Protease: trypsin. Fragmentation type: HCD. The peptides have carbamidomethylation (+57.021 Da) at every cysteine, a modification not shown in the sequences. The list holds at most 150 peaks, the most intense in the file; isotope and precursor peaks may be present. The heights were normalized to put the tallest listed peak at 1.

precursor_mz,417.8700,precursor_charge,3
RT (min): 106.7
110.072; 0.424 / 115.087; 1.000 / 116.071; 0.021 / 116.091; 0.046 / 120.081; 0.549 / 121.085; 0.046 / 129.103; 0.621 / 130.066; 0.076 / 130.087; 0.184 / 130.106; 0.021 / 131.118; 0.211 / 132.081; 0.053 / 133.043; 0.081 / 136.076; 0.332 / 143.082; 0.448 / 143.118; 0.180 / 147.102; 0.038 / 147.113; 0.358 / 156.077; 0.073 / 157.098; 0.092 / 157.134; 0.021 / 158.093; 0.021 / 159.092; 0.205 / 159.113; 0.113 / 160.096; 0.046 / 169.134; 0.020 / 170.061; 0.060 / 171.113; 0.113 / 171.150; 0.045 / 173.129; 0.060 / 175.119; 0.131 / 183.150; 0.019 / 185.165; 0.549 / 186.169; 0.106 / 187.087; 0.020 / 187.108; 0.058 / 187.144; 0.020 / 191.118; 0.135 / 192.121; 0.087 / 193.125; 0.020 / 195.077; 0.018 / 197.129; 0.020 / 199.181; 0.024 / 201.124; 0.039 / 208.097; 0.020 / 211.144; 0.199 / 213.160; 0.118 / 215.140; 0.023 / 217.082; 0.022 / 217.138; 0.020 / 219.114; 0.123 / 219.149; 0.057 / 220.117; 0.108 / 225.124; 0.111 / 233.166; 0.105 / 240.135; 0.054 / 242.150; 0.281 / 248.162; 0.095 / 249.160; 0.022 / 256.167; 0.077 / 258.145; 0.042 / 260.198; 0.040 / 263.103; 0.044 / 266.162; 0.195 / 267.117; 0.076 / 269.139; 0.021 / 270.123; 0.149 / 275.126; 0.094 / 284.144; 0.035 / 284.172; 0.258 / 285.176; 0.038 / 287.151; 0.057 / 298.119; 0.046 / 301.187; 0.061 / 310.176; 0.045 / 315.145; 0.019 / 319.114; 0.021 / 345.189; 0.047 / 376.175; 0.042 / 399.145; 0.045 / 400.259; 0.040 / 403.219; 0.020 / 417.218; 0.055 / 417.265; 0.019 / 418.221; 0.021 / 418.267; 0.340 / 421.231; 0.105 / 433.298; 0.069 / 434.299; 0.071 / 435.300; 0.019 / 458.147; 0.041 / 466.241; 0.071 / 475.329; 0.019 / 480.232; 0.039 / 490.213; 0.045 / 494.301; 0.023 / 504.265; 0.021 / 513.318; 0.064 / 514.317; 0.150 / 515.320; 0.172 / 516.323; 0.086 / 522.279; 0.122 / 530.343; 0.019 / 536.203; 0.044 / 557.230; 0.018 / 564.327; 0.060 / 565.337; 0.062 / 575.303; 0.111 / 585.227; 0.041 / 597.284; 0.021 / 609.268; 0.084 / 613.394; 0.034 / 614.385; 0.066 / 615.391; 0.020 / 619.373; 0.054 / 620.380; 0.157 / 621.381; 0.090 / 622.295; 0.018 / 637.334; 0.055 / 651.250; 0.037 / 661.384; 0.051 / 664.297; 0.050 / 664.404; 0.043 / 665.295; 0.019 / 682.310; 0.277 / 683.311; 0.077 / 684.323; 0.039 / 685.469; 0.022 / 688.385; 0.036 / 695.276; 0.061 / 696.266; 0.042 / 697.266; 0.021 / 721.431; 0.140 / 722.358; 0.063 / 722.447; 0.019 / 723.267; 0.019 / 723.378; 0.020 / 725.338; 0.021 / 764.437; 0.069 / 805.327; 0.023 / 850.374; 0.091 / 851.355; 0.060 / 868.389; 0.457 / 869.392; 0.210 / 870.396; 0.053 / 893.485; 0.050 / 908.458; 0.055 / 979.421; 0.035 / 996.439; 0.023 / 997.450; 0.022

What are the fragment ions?
147.113 is y1; 284.172 is y2; 421.231 is y3; 522.279 is y4; 682.310 is y5; 868.389 is y6; 996.439 is y7; 143.082 is b1; 256.167 is b2; 129.103 is y1-H2O; 130.087 is y1-NH3; 266.162 is y2-H2O; 403.219 is y3-H2O; 504.265 is y4-H2O; 664.297 is y5-H2O; 850.374 is y6-H2O; 851.355 is y6-NH3; 979.421 is y7-NH3; 490.213 is y7-NH3++; 115.087 is a1; 376.175 is internal THH; 399.145 is internal CTH; 536.203 is internal CTHH; 585.227 is internal WCTH; 110.072 is imm H; 133.043 is imm C(cam); 159.092 is imm W; 116.091 is a1 13C; 130.106 is y1-H2O 13C; 160.096 is imm W 13C; 285.176 is y2 13C; 665.295 is y5-H2O 13C; 683.311 is y5 13C; 869.392 is y6 13C; 870.396 is y6 13C2; 997.450 is y7 13C

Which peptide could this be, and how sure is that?
[Carbamyl]-VIQWCTHHK
Estimated confidence: 0.90
Other candidates: none in contention

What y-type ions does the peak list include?
y1, y2, y3, y4, y5, y6 and y7.

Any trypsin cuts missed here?
None were missed.